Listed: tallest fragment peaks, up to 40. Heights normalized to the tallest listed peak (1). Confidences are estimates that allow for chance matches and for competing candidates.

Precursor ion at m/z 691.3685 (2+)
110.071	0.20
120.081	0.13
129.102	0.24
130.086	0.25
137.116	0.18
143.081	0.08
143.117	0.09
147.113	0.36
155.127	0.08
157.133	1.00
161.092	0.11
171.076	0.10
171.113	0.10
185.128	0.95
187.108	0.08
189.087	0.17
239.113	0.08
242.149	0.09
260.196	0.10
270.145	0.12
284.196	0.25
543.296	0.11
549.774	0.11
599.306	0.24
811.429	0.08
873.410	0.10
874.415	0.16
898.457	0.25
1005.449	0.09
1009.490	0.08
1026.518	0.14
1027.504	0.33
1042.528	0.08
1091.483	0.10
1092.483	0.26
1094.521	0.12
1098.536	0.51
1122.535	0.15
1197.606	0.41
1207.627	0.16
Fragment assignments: none made
Putative peptide: not identified
Neutral mass: 1380.722 Da

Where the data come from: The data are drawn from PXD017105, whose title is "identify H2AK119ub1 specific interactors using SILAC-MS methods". Taxon: Homo sapiens. Experimental condition: strain: HEK293T; material: nuclear extract pull-down; extract: mononucleosome pull-down, in-gel digest; bait: H2AK119ub1 mononucleosome and unmodified H2A mononucleosome mixed. Protein digestion was performed with trypsin. Run on Q Exactive, fragmented with HCD.